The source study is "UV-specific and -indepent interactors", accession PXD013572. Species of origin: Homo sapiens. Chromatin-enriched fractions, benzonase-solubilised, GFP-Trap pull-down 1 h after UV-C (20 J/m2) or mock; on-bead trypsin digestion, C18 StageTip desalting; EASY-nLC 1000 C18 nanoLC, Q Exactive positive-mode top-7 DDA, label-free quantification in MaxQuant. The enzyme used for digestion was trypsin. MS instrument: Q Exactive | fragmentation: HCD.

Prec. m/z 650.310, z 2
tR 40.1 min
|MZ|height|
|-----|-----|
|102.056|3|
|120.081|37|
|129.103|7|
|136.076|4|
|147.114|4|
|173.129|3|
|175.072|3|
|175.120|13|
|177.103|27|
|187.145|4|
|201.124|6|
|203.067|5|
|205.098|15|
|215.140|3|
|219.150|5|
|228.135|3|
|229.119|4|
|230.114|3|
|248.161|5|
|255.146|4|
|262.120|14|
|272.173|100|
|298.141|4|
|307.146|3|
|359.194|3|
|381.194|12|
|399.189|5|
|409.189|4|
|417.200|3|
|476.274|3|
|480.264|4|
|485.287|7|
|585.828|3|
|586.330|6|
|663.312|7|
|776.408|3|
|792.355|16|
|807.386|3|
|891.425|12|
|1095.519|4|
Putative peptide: GFGFVEFEDPR [99%]
Mods: none
Share of listed intensity explained: 74%
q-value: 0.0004
Protein: Serine/arginine-rich splicing factor 5 (SRSF5, Q13243)
Location: 38-48
Observed mass: 1298.605 Da
Assignments:
m/z 272.173: y2
m/z 120.081: immonium F
m/z 177.103: a2
m/z 792.355: y6
m/z 205.098: b2
m/z 262.120: b3
m/z 175.120: y1
m/z 381.194: a4
m/z 891.425: y7
m/z 663.312: y5
m/z 201.124: internal VE-CO
m/z 1095.519: y9
m/z 255.146: y2-NH3
m/z 409.189: b4
m/z 229.119: internal VE
m/z 102.056: immonium E